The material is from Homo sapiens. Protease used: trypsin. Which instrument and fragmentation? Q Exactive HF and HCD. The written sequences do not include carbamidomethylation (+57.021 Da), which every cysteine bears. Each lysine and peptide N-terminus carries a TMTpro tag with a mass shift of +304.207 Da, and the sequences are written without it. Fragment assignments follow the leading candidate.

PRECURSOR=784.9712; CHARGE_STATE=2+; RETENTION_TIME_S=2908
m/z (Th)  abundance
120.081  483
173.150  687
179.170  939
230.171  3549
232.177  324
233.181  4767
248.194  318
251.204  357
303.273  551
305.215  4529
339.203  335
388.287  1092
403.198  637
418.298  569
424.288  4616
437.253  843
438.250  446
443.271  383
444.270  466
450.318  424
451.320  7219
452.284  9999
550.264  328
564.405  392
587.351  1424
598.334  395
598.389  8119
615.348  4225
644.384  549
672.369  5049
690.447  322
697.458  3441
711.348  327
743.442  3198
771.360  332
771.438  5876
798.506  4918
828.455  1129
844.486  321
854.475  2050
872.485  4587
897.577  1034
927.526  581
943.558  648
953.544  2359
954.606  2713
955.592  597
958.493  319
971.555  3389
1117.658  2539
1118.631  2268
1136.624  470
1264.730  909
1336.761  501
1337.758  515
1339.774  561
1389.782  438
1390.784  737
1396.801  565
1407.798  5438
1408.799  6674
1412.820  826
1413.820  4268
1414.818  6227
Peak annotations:
451.32,y1 +K
598.39,y2 +F
697.46,y3 +V
798.51,y4 +T
897.58,y5 +V
1117.66,y7 +YG
452.28,b1 +F
615.35,b2 +Y
672.37,b3 +G
771.44,b4 +V
872.49,b5 +T
971.56,b6 +V
1118.63,b7 +F
854.48,b5-H2O
953.54,b6-H2O
424.29,a1
587.35,a2
743.44,a4
844.49,a5
943.56,a6
120.08,F immonium
305.22,tag ion
Suggested sequence: FYGVTVFK - secure
Formula: C65[13C]14H119N11[15N]4O17
Monoisotopic mass: 1567.9259 Da
Share of listed intensity explained: 61%
Bonds covered: 7 of 7
Residues whose order the peaks leave open: none